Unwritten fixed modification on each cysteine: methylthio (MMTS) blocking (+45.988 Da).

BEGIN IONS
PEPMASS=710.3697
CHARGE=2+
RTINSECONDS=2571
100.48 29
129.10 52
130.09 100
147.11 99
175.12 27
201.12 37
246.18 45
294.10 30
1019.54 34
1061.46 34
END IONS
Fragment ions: 147.11 y1 +K, 246.18 y2 +V, 201.12 b2 +LS, 1061.46 b10, 129.10 y1-H2O, 130.09 y1-NH3
Putative peptide: LSEATKNDSDLVK
Confidence: strong
Formula: C59H102N16O24
Mass error: -0.3 ppm
Matched intensity: 75%
Bond coverage: 4 of 12

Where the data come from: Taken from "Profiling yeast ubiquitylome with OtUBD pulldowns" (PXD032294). The biological source of the sample is Saccharomyces cerevisiae. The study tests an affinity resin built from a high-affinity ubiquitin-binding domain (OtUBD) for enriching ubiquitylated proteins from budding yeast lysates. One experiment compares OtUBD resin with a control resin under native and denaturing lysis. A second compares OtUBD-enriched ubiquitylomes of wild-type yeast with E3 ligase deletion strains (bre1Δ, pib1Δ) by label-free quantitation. Conditions of this sample: material: whole cell lysate, affinity pulldown eluate; medium: YPD; time: mid-exponential phase. The proteins underwent trypsin digestion. For these measurements the instrument was Q Exactive.